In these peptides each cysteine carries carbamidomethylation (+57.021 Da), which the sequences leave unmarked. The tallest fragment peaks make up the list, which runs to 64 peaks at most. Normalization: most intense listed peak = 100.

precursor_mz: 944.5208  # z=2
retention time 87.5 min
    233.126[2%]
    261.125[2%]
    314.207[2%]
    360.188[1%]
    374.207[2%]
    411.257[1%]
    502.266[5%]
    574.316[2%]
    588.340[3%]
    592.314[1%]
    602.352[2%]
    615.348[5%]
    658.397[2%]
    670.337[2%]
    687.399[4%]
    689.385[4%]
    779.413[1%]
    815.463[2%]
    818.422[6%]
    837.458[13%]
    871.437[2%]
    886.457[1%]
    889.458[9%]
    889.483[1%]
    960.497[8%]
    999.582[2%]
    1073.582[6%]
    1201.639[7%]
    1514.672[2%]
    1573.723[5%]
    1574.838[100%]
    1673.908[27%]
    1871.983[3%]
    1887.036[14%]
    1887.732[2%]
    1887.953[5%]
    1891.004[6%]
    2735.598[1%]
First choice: TIVPYIQLAAESNDLLK
Confidence: firm
Mods: none
Molecular formula: C86H142N20O27
Error: -4.4 ppm
Backbone bonds with an ion: 11 of 16
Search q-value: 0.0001
From protein: Anaphylatoxin-like domain-containing protein (GSONMT00012607001, A0A060XJ69)
Position in protein: 104-120
Order taken from the database: T1-I2, N13-K17
Fragment annotation: y14 (1574.838) | y15 (1673.908) | y15^2 (837.458) | y8 (889.458) | y9 (960.497) | y11 (1201.639) | y10 (1073.582) | y7 (818.422) | int. PYIQ (502.266) | int. PYIQL (615.348) | y6 (689.385) | b6 (687.399) | y5 (602.352) | int. PYI (374.207) | b5 (574.316) | b7 (815.463) | b9 (999.582) | int. PY-CO (233.126) | int. PY (261.125) | b3 (314.207) | y14-NH3^2 (779.413) | y11-H2O^2 (592.314) | int. VPY (360.188) | b4 (411.257)

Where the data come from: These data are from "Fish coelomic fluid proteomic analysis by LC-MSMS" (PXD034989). Digestion was done with trypsin. Note that the instrument was timsTOF Pro.